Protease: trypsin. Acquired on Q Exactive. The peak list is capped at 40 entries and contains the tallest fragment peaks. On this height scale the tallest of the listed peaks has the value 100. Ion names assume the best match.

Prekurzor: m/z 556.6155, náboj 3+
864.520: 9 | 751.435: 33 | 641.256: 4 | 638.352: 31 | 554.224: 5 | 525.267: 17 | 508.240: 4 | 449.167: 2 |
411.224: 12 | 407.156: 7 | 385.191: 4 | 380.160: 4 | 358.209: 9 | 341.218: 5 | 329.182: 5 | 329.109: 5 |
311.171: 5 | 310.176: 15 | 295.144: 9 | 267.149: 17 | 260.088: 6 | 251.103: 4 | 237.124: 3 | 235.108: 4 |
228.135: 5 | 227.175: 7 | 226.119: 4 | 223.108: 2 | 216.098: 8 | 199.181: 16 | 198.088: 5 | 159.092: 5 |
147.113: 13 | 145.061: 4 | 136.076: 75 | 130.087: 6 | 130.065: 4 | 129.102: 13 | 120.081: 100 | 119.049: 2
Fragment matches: 120.081: imm F, 129.102: y1-H2O, 130.087: y1-NH3, 136.076: imm Y, 145.061: int SG, 147.113: y1, 198.088: int NT-H2O, 199.181: int II-CO, 216.098: int NT, 223.108: int SY-CO, 227.175: int II, 228.135: int LN, 235.108: int FS, 251.103: int SY, 260.088: int SGD, 267.149: a2, 295.144: b2, 310.176: y2, 311.171: int LNT-H2O, 329.182: int LNT, 341.218: int ILN, 407.156: int FSGD, 411.224: y3, 508.240: y4-NH3, 525.267: y4, 554.224: b5, 638.352: y5, 641.256: b6, 751.435: y6, 864.520: y7
Candidate: FFSGDSYIILNTYK 99%
Modifications: none
Formula: C80H114N16O23
Theoretical neutral mass: 1666.8243 Da
Precursor error: +0.2 ppm
Share of listed intensity explained: 92%
Backbone bonds with an ion: 10 of 13
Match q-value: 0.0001
Order not shown by the fragments: S3-D5